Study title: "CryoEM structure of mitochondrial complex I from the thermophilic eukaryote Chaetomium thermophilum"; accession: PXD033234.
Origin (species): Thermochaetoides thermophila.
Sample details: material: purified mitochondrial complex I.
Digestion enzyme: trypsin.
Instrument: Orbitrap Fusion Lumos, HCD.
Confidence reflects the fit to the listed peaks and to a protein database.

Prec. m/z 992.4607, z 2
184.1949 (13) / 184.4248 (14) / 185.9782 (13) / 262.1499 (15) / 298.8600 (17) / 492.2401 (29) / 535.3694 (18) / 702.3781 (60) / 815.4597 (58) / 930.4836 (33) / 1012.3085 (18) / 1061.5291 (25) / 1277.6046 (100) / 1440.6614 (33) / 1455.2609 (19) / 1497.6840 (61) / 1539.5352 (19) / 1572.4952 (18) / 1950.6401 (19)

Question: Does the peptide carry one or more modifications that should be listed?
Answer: No modification to report.

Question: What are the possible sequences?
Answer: LGMGQGYSEMDLPLTESR
How sure: very strong, 99%

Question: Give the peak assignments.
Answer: y2 262.15; y4 492.24; y6 702.38; y7 815.46; y8 930.48; y9 1061.53; y11 1277.60; y12 1440.66; y13 1497.68

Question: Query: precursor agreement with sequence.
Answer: With a calculated m/z of 992.4612, the error comes to -0.5 ppm.

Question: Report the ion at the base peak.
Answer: The annotation at m/z 1277.6046 is y11, which stands for the last 11 residues (SEMDLPLTESR), charge 1+.

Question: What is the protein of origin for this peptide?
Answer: Phospholipid-transporting ATPase (CTHT_0024690, G0S5L6, Chaetomium thermophilum), residues 175 to 192.

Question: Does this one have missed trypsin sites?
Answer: There are none.